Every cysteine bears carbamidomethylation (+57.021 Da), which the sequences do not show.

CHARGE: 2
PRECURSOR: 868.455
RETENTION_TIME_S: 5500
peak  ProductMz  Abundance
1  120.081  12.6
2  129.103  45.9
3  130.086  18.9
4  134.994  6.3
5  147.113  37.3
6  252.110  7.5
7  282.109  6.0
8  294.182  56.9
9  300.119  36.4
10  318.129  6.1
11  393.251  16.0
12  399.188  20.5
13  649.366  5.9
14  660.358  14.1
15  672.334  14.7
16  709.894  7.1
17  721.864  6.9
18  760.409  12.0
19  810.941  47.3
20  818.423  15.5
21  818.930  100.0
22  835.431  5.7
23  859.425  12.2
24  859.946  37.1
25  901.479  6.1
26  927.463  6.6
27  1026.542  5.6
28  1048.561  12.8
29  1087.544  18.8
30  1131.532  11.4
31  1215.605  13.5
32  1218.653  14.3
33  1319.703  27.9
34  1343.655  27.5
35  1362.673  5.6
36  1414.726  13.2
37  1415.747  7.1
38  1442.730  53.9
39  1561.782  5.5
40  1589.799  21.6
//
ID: DTTVTGLGRGQ[Deamidated]QQVFK (confidence 95%)
PTMs: deamidation on Q11
Theoretical neutral mass: 1734.8901 Da
Explained intensity: 76%
Protein's organism: Mus musculus
Order not shown by the fragments: G6-L7, G8-R9, G10-Q11
Peak identities:
| m/z | ion |
|---|---|
| 294.182 | y(2) |
| 1442.730 | b(14) |
| 810.941 | y(15)++ |
| 129.103 | y(1)-H2O |
| 147.113 | y(1) |
| 859.946 | parent-NH3++ |
| 300.119 | b(3)-H2O |
| 1319.703 | y(12) |
| 1343.655 | b(13) |
| 1589.799 | b(15) |
| 399.188 | b(4)-H2O |
| 130.086 | y(1)-NH3 |
| 1087.544 | b(11) |
| 393.251 | y(3) |
| 672.334 | b(13)++ |
| 1218.653 | y(11) |
| 660.358 | y(12)++ |
| 1215.605 | b(12) |
| 1414.726 | a(14) |
| 1048.561 | y(9) |
| 120.081 | imm(F) |
| 760.409 | y(14)++ |
| 709.894 | y(13)++ |
| 721.864 | b(14)++ |
| 318.129 | b(3) |
| 901.479 | b(9) |
| 649.366 | y(5) |
| 835.431 | y(7) |

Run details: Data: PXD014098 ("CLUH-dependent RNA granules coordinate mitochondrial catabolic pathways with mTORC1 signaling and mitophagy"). Sample organism: Mus musculus. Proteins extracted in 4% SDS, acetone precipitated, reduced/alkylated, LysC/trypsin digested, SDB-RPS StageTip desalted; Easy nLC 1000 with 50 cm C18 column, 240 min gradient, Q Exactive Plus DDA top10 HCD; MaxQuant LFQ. Sample details: material: primary hepatocytes; genotype: liver-specific Cluh knockout. Enzyme used for proteolysis: trypsin. These are HCD spectra.